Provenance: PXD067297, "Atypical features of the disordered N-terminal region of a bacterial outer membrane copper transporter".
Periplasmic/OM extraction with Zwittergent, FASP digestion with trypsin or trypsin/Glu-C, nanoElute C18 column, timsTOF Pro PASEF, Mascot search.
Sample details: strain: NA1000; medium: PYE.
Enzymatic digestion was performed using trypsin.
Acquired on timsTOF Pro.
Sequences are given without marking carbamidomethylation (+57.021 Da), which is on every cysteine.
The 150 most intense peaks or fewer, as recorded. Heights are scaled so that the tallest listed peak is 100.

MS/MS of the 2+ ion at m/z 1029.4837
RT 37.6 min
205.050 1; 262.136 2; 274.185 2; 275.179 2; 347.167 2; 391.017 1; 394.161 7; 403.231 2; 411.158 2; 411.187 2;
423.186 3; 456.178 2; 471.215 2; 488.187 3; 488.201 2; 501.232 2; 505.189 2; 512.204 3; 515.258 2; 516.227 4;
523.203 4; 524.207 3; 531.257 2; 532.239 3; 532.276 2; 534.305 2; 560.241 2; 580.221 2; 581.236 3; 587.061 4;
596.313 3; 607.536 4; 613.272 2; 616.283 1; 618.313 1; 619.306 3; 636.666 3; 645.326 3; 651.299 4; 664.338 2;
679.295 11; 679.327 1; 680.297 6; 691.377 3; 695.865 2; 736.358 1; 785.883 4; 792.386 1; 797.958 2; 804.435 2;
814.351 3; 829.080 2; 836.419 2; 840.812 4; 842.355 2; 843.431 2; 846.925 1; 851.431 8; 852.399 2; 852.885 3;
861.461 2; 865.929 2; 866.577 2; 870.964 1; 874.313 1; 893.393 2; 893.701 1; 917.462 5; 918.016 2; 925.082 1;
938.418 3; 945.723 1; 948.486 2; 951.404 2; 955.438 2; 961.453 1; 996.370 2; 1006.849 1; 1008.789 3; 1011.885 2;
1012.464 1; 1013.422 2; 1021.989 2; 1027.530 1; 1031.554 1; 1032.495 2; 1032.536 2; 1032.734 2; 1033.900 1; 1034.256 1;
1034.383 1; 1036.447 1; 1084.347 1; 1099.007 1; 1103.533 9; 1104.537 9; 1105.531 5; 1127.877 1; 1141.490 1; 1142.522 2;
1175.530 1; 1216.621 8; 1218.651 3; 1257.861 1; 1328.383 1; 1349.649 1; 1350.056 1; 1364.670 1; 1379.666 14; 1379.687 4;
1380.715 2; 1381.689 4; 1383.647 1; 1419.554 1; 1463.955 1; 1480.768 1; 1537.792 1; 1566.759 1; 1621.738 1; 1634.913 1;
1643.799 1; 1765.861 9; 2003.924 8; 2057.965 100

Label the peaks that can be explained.
y2 +VR	274.185
y3 +E	403.231
y4 +E	532.276
y9	917.462
y11 +GE	1103.533
y12 +L	1216.621
y13 +Y	1379.687
y17	1765.861
b3 +YET	394.161
b4 +E	523.203
b5 +G	580.221
b6 +V	679.295
b7 +Y	842.355
b8 +L	955.438
b9 +G	1012.464
b10 +E	1141.490
y8-NH3	843.431
b4-H2O	505.189
a6	651.299
prec	2057.965
b4 13C	524.207
b6 13C	680.297
y11 13C	1104.537
y11 13C2	1105.531

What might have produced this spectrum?
YETEGVYLGEGGLSAEEVR
How sure: 99%

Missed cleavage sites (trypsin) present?
Missed cleavages: none.